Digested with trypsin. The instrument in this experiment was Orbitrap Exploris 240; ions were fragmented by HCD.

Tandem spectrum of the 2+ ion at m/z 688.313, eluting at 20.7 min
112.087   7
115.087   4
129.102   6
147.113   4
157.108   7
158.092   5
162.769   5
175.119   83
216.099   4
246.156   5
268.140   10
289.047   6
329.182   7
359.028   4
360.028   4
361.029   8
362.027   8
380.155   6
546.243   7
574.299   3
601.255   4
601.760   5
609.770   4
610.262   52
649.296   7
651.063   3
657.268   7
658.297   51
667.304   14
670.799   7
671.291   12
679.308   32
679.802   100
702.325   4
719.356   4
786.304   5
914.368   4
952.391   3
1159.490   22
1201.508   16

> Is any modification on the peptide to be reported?
The answer is yes: cyclisation to pyroglutamate on the N-terminus.

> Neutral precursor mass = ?
Subtract 1.00728 from the m/z and multiply the result by 2: 1374.611 Da.

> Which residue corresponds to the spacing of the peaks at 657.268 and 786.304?
The peaks are 129.036 apart, matching glutamate (E) with residue mass 129.043.

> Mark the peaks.
175.119 → y1
719.356 → y5
268.140 → b2
657.268 → b5
786.304 → b6
914.368 → b7
1201.508 → b9
601.255 → b9(2+)
157.108 → y1-H2O
158.092 → y1-NH3
702.325 → y5-NH3
546.243 → y8-NH3(2+)
380.155 → b3-NH3
679.308 → precursor-H2O(2+)
679.802 → precursor-NH3(2+)
112.087 → imm R-NH3
601.760 → b9(2+) isotope

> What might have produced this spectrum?
[Gln->pyro-Glu]-QREMEEQMRR
Estimated probability: 95%
Other contenders: n/a

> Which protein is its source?
Splicing factor, proline- and glutamine-rich (SFPQ, P23246), residues 582 to 591.

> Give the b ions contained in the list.
b2, b5, b6, b7 and b9.

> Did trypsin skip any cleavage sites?
2 altogether: after R2 and R9.

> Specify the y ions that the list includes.
y1 and y5.